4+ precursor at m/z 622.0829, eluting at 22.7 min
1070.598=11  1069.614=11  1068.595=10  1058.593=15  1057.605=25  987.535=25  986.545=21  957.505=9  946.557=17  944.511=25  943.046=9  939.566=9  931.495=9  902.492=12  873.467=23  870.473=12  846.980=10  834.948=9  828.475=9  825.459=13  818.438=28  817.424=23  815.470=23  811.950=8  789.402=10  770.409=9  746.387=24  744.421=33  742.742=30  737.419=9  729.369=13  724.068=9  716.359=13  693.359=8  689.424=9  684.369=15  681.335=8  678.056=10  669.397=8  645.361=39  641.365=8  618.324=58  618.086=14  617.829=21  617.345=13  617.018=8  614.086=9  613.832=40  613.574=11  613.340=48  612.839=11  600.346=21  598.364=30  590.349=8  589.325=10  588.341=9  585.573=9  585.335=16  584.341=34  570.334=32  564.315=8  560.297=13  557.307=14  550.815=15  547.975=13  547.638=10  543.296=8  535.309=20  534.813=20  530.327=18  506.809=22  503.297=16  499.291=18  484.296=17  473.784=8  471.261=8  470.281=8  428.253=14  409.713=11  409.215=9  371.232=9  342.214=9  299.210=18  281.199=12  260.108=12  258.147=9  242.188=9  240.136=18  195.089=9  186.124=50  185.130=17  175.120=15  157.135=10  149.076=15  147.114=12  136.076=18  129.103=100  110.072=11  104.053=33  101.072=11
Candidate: MQGHFTEKAQKVLGLAQDEAKR
Match confidence: confident
Modifications: none | Monoisotopic mass: 2484.2907 Da | Share of listed intensity explained: 25% | Order taken from the database: G3-H4, T6-K11, G14-L15, E19-K21
Peak identities: 175.120 is y1 | 503.297 is y4 | 618.324 is y5 | 746.387 is y6 | 817.424 is y7 | 409.215 is y7 2+ | 987.535 is y9 | 550.815 is y10 2+ | 600.346 is y11 2+ | 943.046 is y17 2+ | 678.056 is y18 3+ | 742.742 is y20 3+ | 557.307 is y20 4+ | 589.325 is y21 4+ | 260.108 is b2 | 693.359 is b12 2+ | 834.948 is b15 2+ | 870.473 is b16 2+ | 729.369 is y6-NH3 | 617.829 is parent-NH3 4+ | 101.072 is Imm-Q | 104.053 is Imm-M | 110.072 is Imm-H | 618.086 is parent-NH3 4+ isotope
Probably co-isolated: GKIEAVGGKVEVG [z=2] - 186.124 is b2 | 299.210 is b3 | 428.253 is b4 | 499.291 is b5 | 588.341 is y6 | 598.364 is b6 | 645.361 is y7 | 815.470 is y9 | 939.566 is b10 | 944.511 is y10

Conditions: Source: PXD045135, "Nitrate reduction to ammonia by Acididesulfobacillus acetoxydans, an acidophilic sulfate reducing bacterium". Source organism: Acididesulfobacillus acetoxydans. Sample details: strain: DSM 29876; material: cells; medium: anoxic basal medium with glycerol and yeast extract; time: mid-exponential phase; treatment: sulfate as electron acceptor (20 mM sulfate). Protease for the digest: trypsin. Precursors were fragmented using HCD; instrument: Orbitrap Exploris 480.